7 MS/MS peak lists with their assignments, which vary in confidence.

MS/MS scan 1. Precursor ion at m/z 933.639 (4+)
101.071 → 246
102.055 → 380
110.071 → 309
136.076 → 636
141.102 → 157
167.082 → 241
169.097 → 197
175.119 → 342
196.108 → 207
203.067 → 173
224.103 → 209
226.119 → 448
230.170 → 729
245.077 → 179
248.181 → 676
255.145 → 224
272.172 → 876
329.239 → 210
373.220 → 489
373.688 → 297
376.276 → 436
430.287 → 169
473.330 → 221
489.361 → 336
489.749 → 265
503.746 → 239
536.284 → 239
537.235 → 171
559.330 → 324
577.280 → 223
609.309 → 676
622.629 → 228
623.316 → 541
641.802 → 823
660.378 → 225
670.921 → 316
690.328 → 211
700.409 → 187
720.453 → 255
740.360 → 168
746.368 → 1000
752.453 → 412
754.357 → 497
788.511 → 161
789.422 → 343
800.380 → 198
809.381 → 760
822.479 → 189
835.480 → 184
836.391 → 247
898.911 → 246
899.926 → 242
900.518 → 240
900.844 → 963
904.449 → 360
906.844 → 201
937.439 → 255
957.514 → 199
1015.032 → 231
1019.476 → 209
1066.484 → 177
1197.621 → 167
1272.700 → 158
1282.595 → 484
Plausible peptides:
1. [TMT6plex]-TYDHPYFEPQYGS[Phospho]PAEEDDDEQGESYTPR, 95%
Theoretical neutral mass: 3730.5100 Da; Matched intensity: 56%; Backbone bonds with an ion: 15 of 28; Order taken from the database: T1-D3, P5-Y6, Y11-D20, G23-E24
Ion assignments:
immonium Q 101.071
immonium E 102.055
immonium H 110.071
immonium Y 136.076
internal PA-CO 141.102
internal PA 169.097
y1 175.119
internal PQ 226.119
whole tag 230.170
internal ED 245.077
y2-NH3 255.145
y2 272.172
y3 373.220
b4++ 373.688
b6++ 503.746
y4 536.284
internal PYFE 537.235
b7++ 577.280
b3 609.309
y5 623.316
b8++ 641.802
b9++ 690.328
b4 746.368
b10++ 754.357
y7 809.381
b13-H3PO4++ 898.911
y8 937.439
y9 1066.484
b8 1282.595

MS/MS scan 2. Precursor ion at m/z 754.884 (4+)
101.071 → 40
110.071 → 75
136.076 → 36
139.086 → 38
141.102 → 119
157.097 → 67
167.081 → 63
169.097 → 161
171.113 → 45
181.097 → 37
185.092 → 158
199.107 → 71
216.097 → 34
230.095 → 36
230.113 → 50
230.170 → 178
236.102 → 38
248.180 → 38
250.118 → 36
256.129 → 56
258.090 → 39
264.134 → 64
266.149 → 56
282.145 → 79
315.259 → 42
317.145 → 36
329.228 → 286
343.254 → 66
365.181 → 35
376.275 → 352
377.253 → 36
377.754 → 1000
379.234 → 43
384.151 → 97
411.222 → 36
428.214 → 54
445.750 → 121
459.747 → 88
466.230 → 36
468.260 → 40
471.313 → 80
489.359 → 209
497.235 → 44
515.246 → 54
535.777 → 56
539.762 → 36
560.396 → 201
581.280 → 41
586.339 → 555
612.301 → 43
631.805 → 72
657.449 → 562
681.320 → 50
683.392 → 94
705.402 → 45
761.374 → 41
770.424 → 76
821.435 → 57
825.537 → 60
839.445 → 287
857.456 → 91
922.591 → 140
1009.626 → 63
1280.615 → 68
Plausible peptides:
1. [TMT6plex]-IQDPSSPC[Carbamidomethyl]TTPS[Phospho]PTTQSPAPPAIK[TMT6plex], 45%
2. [TMT6plex]-IQDPSSPC[Carbamidomethyl]TT[Phospho]PSPTTQSPAPPAIK[TMT6plex], 30%
3. [TMT6plex]-IQDPSS[Phospho]PC[Carbamidomethyl]TTPSPTTQSPAPPAIK[TMT6plex], 5%
4. [TMT6plex]-IQDPSSPC[Carbamidomethyl]T[Phospho]TPSPTTQSPAPPAIK[TMT6plex], 5%
Ion assignments (best match):
immonium Q 101.071
internal PA-CO 141.102
internal PS-CO 157.097
internal PS-H2O 167.081
internal PA 169.097
internal TP-CO 171.113
internal TP-H2O 181.097
internal PS 185.092
internal TP 199.107
internal QS 216.097
internal PC[Carbamidomethyl]-CO 230.095
internal TQ 230.113
whole tag 230.170
internal SPA 256.129
internal PC[Carbamidomethyl] 258.090
internal PAP 266.149
a1 315.259
internal TQS 317.145
y4++ 329.228
b1 343.254
y1 376.275
y5++ 377.754
internal PPAI 379.234
internal PTTQ 428.214
b2 471.313
y2 489.359
internal PTTQS 515.246
y3 560.396
b3 586.339
internal PTTQSP 612.301
y4 657.449
b4 683.392
b5 770.424
y6 825.537
b6-H2O 839.445
b6 857.456
y7 922.591
y8 1009.626

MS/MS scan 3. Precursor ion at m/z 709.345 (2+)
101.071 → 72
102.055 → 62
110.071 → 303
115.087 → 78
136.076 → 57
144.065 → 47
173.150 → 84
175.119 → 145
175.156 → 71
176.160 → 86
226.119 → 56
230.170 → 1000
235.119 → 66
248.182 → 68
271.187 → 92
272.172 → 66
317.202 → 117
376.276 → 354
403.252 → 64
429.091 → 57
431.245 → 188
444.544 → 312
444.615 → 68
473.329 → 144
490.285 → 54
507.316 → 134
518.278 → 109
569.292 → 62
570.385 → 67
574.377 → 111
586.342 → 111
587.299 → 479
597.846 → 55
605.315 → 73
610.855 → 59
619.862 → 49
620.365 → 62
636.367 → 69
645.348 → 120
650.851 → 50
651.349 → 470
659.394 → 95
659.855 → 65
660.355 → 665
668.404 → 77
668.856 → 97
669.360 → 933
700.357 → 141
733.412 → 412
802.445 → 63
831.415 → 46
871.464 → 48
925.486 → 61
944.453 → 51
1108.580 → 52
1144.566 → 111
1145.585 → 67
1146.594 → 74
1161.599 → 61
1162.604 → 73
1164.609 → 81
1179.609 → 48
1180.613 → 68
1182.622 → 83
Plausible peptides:
1. [TMT6plex]-SNSS[Phospho]PEMK[TMT6plex], 99%
Theoretical neutral mass: 1416.6726 Da; Matched intensity: 39%; Backbone bonds with an ion: 6 of 7; Order taken from the database: P5-E6
Ion assignments:
immonium E 102.055
whole tag 230.170
b1 317.202
y1 376.276
a2 403.252
b2 431.245
a3 490.285
y2 507.316
b3 518.278
b4-H3PO4 587.299
precursor-H3PO4++ 660.355
y4 733.412

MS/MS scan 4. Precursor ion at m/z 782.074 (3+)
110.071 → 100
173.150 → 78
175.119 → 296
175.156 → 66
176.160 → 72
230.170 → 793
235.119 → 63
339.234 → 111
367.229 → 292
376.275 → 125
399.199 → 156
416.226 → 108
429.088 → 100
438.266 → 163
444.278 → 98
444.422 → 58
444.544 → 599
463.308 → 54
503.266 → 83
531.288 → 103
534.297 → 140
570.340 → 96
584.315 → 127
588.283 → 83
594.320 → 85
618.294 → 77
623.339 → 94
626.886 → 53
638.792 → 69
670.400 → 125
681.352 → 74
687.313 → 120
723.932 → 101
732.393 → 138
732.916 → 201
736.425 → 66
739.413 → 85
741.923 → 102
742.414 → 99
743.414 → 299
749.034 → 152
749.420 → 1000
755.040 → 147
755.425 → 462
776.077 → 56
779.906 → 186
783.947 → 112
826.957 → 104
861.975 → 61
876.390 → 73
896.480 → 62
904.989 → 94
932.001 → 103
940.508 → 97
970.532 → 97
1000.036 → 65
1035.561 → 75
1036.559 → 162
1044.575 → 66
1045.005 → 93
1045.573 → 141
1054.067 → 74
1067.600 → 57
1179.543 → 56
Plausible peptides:
1. [TMT6plex]-HASS[Phospho]SPESLK[TMT6plex]PTPAPGSR, 60%
2. [TMT6plex]-HASSS[Phospho]PESLK[TMT6plex]PTPAPGSR, 20%
3. [TMT6plex]-HAS[Phospho]SSPESLK[TMT6plex]PTPAPGSR, 15%
Ion assignments (best match):
immonium H 110.071
y1 175.119
whole tag 230.170
a1 339.234
b1 367.229
y4-NH3 399.199
y4 416.226
b2 438.266
y9++ 570.340
y6 584.315
b4-H3PO4 594.320
y10++ 626.886
y11++ 670.400
b5-H3PO4 681.352
b10-H3PO4++ 732.916
precursor-H3PO4+++ 749.420
precursor-H2O+++ 776.077
y14++ 826.957
b6 876.390
y16-H3PO4++ 904.989
y17-H3PO4++ 940.508
b17-H3PO4++ 1036.559

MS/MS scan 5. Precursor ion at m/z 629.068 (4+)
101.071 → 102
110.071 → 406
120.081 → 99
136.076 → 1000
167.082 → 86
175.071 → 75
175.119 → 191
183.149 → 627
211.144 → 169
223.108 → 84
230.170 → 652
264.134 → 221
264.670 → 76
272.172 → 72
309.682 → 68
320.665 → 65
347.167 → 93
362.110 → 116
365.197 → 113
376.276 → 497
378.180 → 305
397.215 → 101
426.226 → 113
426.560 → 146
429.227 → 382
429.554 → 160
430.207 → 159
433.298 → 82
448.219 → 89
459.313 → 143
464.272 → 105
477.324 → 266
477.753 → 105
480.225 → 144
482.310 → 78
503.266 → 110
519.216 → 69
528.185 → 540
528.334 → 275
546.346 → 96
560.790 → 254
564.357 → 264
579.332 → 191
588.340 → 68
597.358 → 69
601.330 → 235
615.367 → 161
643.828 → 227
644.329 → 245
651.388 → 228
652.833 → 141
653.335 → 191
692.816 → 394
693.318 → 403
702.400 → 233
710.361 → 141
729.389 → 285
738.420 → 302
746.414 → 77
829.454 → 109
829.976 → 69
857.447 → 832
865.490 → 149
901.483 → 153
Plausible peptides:
1. [TMT6plex]-YAHQQPPS[Phospho]PSPIYSSSTK[TMT6plex], 90%
2. [TMT6plex]-YAHQQPPSPS[Phospho]PIYSSSTK[TMT6plex], 5%
Theoretical neutral mass: 2512.2405 Da; Matched intensity: 63%; Backbone bonds with an ion: 11 of 17; Order taken from the database: Y1-A2, P7-I12
Ion assignments (best match):
immonium Q 101.071
immonium H 110.071
immonium Y 136.076
internal SS 175.071
internal PI-CO 183.149
internal PI 211.144
whole tag 230.170
internal PPS[Phospho] 362.110
b4++ 365.197
y1 376.276
b5++ 429.227
y2-H2O 459.313
b2 464.272
y2 477.324
b6++ 477.753
y3-H2O 546.346
b8-H3PO4++ 560.790
y3 564.357
b3 601.330
y4 651.388
b10-H3PO4++ 652.833
b10-H3PO4++ isotope 653.335
b10-H2O++ 692.816
b10-H2O++ isotope 693.318
b4 729.389
y5 738.420
a5 829.454
b5 857.447
y6 901.483

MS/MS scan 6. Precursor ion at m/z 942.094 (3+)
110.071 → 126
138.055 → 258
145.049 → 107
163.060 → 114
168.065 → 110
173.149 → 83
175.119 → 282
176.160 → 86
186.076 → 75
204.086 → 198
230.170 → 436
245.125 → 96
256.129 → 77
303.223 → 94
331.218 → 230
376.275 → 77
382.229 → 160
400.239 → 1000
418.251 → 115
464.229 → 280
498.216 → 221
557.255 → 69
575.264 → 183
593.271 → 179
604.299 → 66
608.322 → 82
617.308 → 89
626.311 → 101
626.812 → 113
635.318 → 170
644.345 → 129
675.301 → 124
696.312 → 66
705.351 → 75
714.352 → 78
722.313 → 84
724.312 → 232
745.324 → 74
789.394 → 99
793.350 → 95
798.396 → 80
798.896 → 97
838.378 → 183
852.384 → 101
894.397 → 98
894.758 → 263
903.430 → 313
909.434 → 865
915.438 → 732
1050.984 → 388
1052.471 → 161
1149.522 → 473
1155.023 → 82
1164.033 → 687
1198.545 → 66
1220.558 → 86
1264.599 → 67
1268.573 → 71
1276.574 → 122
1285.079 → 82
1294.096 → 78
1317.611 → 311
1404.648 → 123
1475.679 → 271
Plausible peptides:
1. [TMT6plex]-TS[Phospho]PEPQREDASPAPGTTAEEAMSR, 99%
Theoretical neutral mass: 2823.2585 Da; Matched intensity: 66%; Backbone bonds with an ion: 15 of 23; Order taken from the database: P3-E4, P5-D9, G15-T16, A21-S23
Ion assignments:
y1 175.119
whole tag 230.170
y2-NH3 245.125
internal ASP 256.129
a1 303.223
b1 331.218
b2-H3PO4 400.239
y4 464.229
b2 498.216
internal PGTTAE 557.255
y11++ 575.264
y5 593.271
b9-H3PO4++ 626.311
b9-H3PO4++ isotope 626.812
b9++ 675.301
a4 696.312
b11-H3PO4++ 705.351
y6 722.313
b4 724.312
b11-H2O++ 745.324
b13-H3PO4++ 789.394
y7 793.350
b13++ 838.378
y8 894.397
precursor-H3PO4+++ 909.434
y20++ 1050.984
y10 1052.471
y11 1149.522
y22-H2O++ 1155.023
y22++ 1164.033
y23-H3PO4++ 1198.545
y12 1220.558
y13 1317.611
y14 1404.648
y15 1475.679

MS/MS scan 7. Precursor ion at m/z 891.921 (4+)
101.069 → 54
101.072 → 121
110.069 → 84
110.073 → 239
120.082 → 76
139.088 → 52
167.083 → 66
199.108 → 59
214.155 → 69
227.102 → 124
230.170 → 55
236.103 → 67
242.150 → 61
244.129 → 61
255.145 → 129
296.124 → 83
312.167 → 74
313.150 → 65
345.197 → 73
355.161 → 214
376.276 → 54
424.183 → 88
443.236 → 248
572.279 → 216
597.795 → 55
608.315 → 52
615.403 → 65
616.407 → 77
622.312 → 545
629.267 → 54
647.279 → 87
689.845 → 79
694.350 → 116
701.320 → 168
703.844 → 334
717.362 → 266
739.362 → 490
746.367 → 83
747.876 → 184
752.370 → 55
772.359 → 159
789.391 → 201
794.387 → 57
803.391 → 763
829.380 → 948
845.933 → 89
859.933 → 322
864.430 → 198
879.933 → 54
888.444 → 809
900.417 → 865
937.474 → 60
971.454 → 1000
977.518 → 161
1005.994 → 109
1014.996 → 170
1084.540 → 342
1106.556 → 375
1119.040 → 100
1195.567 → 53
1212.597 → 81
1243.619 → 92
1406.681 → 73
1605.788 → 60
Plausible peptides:
1. [TMT6plex]-DSLGDFIEHYAQLGPSS[Phospho]PEQLAAGAEEGGGPR, 85%
2. [TMT6plex]-DSLGDFIEHYAQLGPS[Phospho]SPEQLAAGAEEGGGPR, 15%
Theoretical neutral mass: 3563.6409 Da; Matched intensity: 83%; Backbone bonds with an ion: 20 of 31; Order taken from the database: S2-D5, P15-E19, G28-R32
Ion assignments (best match):
immonium Q 101.072
immonium H 110.073
immonium F 120.082
internal PE-CO 199.108
internal QL-CO 214.155
internal PE 227.102
whole tag 230.170
internal QL 242.150
y2-NH3 255.145
y3-NH3 312.167
b1 345.197
internal PEQ 355.161
y5 443.236
y6 572.279
y13-H2O++ 597.795
b9++ 622.312
y7 701.320
b10++ 703.844
b5 717.362
b11++ 739.362
y8 772.359
b12-H2O++ 794.387
b12++ 803.391
y9 829.380
b13++ 859.933
b6 864.430
b14-NH3++ 879.933
b14++ 888.444
y10 900.417
y11 971.454
b7 977.518
b17-H3PO4++ 1014.996
y12 1084.540
b8 1106.556
y13-NH3 1195.567
y13 1212.597
b9 1243.619
b10 1406.681
b12 1605.788

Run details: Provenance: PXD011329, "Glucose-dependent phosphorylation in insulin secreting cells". This one is from Rattus norvegicus. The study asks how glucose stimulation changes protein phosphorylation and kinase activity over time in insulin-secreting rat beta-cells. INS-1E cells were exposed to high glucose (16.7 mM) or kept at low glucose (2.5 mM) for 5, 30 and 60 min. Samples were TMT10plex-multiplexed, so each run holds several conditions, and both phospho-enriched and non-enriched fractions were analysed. For digestion, trypsin was used. Acquisition was done on LTQ Orbitrap Elite.